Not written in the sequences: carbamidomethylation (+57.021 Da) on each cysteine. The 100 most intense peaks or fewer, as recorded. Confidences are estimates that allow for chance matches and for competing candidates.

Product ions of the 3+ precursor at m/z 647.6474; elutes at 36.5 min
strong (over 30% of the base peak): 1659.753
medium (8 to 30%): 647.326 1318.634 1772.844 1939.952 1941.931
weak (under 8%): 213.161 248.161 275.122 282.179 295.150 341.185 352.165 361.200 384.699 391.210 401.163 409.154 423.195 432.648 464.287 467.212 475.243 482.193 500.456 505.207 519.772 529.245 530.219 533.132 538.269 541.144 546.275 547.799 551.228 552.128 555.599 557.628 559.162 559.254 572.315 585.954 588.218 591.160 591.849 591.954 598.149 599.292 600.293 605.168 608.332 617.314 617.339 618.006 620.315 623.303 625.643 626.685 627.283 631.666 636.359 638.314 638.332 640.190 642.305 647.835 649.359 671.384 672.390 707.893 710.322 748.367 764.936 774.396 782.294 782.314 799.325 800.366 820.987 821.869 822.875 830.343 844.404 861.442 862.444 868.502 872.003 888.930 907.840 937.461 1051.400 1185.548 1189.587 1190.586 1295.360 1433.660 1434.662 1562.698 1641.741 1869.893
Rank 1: APIPEDERGDLMAAYHR, confident, 99%
Chemical formula: C83H129N25O27S
Monoisotopic mass: 1939.9210 Da
Precursor error: -0.3 ppm
Share of listed intensity explained: 62%
Bond coverage: 12 of 16
Taxon: Caulobacter vibrioides
Peptide ends: one end was not made by the enzyme
Peak identities: b3 = 282.179; y2-NH3 = 295.150; y3 = 475.243; y4-NH3 = 529.245; int. EDER = 530.219; y4 = 546.275; y5 = 617.314; b6 = 623.303; y6 = 748.367; y14-NH3^2+ = 821.869; y7-NH3 = 844.404; y7 = 861.442; y7 M+1 = 862.444; y10 = 1189.587; y10 M+1 = 1190.586; y11 = 1318.634; y12 = 1433.660; y12 M+1 = 1434.662; y13 = 1562.698; y14-H2O = 1641.741; y14 = 1659.753; y15 = 1772.844; y16 = 1869.893

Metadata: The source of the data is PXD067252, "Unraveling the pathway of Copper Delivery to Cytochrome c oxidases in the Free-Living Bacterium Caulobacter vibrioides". The sample material stems from Caulobacter vibrioides NA1000. Sample conditions: strain: NA1000; material: whole cells. Digestion protease: trypsin. Acquisition instrument: timsTOF Pro.